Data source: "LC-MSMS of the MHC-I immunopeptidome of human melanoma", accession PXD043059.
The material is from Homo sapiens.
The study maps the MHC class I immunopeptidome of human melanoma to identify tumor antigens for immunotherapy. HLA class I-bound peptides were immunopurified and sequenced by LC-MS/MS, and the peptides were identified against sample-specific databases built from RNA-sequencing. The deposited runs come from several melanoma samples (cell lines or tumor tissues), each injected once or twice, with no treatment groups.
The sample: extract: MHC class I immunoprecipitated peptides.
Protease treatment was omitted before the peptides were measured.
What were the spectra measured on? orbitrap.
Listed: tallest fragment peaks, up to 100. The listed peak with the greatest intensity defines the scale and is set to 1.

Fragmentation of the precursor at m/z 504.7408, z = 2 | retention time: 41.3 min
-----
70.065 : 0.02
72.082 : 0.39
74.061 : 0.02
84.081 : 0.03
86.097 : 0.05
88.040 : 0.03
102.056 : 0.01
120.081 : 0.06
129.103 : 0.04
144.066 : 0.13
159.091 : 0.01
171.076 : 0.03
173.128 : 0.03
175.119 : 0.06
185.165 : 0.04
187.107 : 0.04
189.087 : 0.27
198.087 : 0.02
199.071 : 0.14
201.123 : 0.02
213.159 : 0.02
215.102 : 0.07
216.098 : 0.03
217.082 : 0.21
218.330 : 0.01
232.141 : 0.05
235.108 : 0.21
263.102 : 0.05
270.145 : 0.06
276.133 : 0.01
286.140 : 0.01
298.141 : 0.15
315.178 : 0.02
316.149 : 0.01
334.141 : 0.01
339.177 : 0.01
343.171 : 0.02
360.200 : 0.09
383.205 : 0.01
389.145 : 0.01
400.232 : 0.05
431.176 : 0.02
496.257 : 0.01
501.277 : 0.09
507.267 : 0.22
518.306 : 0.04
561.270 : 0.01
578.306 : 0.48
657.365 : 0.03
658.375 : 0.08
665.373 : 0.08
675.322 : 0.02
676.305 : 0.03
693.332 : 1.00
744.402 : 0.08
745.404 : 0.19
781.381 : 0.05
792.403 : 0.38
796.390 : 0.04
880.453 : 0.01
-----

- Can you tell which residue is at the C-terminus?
  R (arginine).

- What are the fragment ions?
  y1 +R 175.119 | y2 +G 232.141 | y3 +Q 360.200 | y4 +F 507.267 | y5 +A 578.306 | y6 +D 693.332 | y7 +V 792.403 | b2 +DT 217.082 | b3 +V 316.149 | b4 +D 431.176 | y3-NH3 343.171 | y6-H2O 675.322 | y6-NH3 676.305 | b2-H2O 199.071 | b3-H2O 298.141 | a1 88.040 | a2 189.087 | internal TV-CO 173.128 | internal VD-CO 187.107 | internal TV 201.123 | internal VD 215.102 | internal FQ 276.133 | internal VDA 286.140 | internal DAF 334.141 | Imm-V 72.082 | Imm-T 74.061 | Imm-F 120.081

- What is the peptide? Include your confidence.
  {"DTVDAFQGR": 0.99}
Likely interfering peptide: DFSGVTPQR/2 at m/z 503.75, with b2 263.102 | y3 400.232 | y4 501.277 | y6 657.365 | y7 744.402